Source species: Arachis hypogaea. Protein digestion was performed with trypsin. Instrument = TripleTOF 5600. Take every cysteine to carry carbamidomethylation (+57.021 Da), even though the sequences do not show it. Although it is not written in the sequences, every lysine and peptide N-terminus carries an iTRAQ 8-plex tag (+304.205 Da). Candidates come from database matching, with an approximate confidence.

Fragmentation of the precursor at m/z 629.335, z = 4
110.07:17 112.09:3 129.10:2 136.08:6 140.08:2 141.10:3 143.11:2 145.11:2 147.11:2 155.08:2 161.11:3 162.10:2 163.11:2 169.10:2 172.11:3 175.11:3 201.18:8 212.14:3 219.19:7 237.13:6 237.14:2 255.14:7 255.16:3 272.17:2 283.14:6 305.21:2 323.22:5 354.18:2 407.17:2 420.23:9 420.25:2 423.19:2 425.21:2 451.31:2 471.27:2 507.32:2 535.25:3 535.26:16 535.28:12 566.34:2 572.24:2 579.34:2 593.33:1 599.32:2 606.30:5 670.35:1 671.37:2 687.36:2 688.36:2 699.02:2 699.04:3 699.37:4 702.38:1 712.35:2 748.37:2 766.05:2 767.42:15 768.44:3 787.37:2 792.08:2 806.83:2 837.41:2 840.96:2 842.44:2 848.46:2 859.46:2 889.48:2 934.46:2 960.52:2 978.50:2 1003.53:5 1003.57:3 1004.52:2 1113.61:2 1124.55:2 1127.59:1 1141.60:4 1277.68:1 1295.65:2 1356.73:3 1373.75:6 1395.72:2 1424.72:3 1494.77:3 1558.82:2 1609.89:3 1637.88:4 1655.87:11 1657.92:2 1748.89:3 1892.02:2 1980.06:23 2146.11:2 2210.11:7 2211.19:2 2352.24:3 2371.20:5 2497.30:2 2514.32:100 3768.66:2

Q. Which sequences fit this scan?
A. DDAPRPGQPGQAPRPAGAGAAPR [99%]

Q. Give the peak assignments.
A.
272.17: y2
172.11: y3++
471.27: y5
599.32: y7
670.35: y8
767.42: y9
1373.75: y15
1558.82: y17
1655.87: y18
1980.06: y21
699.04: y22+++
420.23: b1
535.26: b2
606.30: b3
859.46: b5
1141.60: b8
1295.65: b10
1494.77: b12
255.14: y2-NH3
1003.53: y11-NH3
1356.73: y15-NH3
1892.02: y20-NH3
842.44: b5-NH3
1124.55: b8-NH3
978.50: b17-NH3++
2514.32: precursor
283.14: int. PGQ
354.18: int. PGQA
425.21: int. PAGAGA
112.09: imm R-NH3

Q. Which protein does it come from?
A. Myb/SANT-like domain-containing protein (Ahy_A10g048735, A0A445B5R6), residues 509 to 531.

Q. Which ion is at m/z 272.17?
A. At m/z 272.17: y2, corresponding to the last 2 residues (PR), charge 1+.